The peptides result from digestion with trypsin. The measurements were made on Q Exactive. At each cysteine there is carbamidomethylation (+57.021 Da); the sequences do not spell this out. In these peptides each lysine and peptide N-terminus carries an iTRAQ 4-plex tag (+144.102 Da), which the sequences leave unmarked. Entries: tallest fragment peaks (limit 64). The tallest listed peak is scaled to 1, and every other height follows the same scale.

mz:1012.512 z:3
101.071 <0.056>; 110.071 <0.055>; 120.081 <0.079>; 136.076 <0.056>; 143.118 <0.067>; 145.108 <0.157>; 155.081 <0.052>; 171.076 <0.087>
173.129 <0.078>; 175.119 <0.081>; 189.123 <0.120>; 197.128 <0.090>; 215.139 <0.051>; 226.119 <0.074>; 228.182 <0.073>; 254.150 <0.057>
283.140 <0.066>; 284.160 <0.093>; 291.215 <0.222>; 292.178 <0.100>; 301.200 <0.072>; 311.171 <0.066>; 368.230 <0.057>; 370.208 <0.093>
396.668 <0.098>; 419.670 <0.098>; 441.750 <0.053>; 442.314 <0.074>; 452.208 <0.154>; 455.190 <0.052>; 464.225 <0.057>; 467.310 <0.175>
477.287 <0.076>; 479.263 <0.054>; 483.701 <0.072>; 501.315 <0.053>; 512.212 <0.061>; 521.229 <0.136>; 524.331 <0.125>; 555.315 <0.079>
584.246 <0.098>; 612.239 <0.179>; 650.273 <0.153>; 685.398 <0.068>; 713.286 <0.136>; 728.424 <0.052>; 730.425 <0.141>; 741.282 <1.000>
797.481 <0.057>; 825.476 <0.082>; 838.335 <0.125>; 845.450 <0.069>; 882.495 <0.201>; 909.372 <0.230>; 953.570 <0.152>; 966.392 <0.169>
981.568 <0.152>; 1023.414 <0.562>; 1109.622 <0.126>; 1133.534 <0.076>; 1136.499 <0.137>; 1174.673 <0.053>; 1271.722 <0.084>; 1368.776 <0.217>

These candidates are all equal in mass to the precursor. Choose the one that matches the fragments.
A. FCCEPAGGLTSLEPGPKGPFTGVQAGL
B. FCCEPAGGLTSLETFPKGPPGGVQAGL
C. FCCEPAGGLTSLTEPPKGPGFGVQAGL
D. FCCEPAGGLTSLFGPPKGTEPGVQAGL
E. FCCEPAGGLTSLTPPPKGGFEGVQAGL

The answer is FCCEPAGGLTSLTEPPKGPGFGVQAGL, option C.

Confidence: 99%
Assignments:
101.071	imm. Q
120.081	imm. F
145.108	intact tag
155.081	GP internal
189.123	y2
197.128	LT-H2O internal
215.139	LT internal
226.119	PAG internal
283.140	PAGG internal
292.178	b1
370.208	y4-H2O
452.208	b2
467.310	PPK internal
524.331	PPKG internal
584.246	a3
612.239	b3
713.286	a4
728.424	PKGPGF internal
741.282	b4
838.335	b5
845.450	y9
909.372	b6
966.392	b7
1023.414	b8
1136.499	b9
1174.673	y11
1271.722	y12
1368.776	y13